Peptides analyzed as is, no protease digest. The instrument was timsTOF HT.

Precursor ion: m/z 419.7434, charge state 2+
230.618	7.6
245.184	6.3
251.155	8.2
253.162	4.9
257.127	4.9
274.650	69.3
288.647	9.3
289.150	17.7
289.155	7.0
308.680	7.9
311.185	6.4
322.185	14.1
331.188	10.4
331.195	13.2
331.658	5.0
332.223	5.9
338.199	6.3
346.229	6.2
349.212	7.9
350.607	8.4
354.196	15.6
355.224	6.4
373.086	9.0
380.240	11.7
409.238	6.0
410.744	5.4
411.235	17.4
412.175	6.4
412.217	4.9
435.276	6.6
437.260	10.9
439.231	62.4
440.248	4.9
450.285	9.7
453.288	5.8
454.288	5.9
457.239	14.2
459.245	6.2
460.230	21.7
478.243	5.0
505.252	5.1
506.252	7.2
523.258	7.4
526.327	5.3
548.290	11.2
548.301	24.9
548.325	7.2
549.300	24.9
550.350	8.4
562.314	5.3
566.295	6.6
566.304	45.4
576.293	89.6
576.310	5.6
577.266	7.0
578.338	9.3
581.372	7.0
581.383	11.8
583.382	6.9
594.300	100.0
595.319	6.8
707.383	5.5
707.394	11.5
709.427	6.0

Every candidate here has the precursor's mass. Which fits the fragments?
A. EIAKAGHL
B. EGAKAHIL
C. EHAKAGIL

Pick B, EGAKAHIL. A count of matched b and y ions gives 4 for A, 9 for B and 6 for C.

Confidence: 90%
Also possible: QEKHAII, probability 5%
Peaks accounted for under the best match:
- 245.18: y2
- 453.29: y4
- 581.37: y5
- 709.43: y7
- 355.22: y7^2
- 457.24: b5
- 594.30: b6
- 707.38: b7
- 354.20: b7^2
- 439.23: b5-18
- 576.29: b6-18
- 577.27: b6-17
- 288.65: b6-18^2
- 566.30: a6
- 410.74: parent-18^2
- 411.24: parent-17^2
- 322.19: internal-AHI
- 450.29: internal-KAHI